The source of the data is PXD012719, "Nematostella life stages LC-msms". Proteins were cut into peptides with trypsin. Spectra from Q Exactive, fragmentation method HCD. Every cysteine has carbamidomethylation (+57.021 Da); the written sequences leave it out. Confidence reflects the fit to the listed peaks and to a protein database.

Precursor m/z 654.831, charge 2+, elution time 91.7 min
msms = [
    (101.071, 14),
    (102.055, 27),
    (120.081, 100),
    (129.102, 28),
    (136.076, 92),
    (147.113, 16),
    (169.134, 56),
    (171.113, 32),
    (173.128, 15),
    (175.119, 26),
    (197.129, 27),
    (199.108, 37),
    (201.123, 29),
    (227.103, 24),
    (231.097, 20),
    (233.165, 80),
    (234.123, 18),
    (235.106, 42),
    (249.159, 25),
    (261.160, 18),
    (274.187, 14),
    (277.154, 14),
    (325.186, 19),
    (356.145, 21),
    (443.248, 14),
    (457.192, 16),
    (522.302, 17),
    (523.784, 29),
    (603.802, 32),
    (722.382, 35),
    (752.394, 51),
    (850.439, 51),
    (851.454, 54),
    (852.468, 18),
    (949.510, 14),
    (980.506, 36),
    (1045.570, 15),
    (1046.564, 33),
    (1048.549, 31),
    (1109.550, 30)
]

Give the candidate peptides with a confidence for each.
  DFPVQGYVEVR | 0.99

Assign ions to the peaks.
175.119: y1
274.187: y2
722.382: y6
850.439: y7
949.510: y8
1046.564: y9
523.784: y9^2
235.106: a2
325.186: internal PVQ
101.071: imm(Q)
102.055: imm(E)
120.081: imm(F)
136.076: imm(Y)

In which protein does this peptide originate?
NADH dehydrogenase [ubiquinone] iron-sulfur protein 3, mitochondrial (NEMVEDRAFT_v1g25207, A7SGV0), residues 144 to 154 (other genes whose proteins hold it: 1).

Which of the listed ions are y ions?
y1, y2, y6, y7, y8 and y9.

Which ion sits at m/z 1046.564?
m/z 1046.564 = y9; the last 9 residues (PVQGYVEVR), charge 1+.